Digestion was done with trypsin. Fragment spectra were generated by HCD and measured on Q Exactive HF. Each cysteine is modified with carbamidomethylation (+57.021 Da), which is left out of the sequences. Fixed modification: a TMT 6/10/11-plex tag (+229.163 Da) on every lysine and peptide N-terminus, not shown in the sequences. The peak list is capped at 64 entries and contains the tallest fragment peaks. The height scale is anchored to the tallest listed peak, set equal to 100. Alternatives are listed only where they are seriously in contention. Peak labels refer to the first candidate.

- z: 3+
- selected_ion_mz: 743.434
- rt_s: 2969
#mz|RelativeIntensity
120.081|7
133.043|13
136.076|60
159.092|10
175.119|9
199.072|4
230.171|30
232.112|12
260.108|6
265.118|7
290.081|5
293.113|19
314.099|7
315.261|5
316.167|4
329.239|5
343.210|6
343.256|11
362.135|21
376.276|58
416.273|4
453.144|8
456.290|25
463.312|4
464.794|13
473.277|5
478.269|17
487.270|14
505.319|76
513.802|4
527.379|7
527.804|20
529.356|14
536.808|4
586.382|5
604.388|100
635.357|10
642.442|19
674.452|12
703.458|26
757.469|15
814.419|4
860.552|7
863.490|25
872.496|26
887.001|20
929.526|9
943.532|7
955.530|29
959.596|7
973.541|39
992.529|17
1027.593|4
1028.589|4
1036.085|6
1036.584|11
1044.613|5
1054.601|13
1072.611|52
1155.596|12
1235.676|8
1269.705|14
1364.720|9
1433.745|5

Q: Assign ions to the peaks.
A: 120.081 = F immonium | 159.092 = W immonium | 175.119 = y1 | 230.171 = whole tag | 315.261 = a1 | 343.210 = y3 | 343.256 = b1 | 456.290 = y4 | 464.794 = y6++ | 513.802 = y7-NH3++ | 527.379 = b3 | 635.357 = y9++ | 674.452 = b4 | 887.001 = b11++ | 959.596 = b6 | 1027.593 = b14++ | 1269.705 = y9

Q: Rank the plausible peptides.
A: IIAFWVPEDKDIPAR
Assignment confidence: very strong